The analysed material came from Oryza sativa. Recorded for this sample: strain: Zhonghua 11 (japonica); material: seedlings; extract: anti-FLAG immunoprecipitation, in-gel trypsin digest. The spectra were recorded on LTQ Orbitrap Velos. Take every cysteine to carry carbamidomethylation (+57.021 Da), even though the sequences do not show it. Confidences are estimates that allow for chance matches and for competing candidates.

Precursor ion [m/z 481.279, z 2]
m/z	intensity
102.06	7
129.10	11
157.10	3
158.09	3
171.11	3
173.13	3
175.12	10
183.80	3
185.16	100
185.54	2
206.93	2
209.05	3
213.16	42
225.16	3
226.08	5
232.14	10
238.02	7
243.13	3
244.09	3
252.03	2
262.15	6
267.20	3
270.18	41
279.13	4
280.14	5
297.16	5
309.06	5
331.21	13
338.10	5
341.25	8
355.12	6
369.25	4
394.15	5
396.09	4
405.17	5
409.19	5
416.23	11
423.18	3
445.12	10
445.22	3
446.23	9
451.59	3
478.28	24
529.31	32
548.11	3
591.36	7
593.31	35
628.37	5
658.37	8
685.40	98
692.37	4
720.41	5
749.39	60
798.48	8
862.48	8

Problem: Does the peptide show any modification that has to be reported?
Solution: Yes. Reportable: oxidation on M7.

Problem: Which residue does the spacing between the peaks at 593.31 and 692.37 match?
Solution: That is a gap of 99.06, so it matches valine (V) (residue mass 99.07).

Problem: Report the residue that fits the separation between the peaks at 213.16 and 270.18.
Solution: A gap of 57.02 fits glycine (G), residue mass 57.02.

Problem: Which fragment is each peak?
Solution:
175.12 y1
262.15 y2
409.19 y3
593.31 y5
297.16 y5^2
692.37 y6
749.39 y7
862.48 y8
213.16 b2
270.18 b3
369.25 b4
158.09 y1-17
416.23 y4-64
529.31 y5-64
628.37 y6-64
685.40 y7-64
798.48 y8-64
185.16 a2
341.25 a4
129.10 int. GV-28
157.10 int. GV
171.11 int. LG

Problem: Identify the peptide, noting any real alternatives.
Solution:
- VLGVLAM[Oxidation]SR (prob. 0.99)

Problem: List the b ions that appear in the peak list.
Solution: b2, b3 and b4.

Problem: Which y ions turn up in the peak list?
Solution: y1, y2, y3, y5, y6, y7 and y8.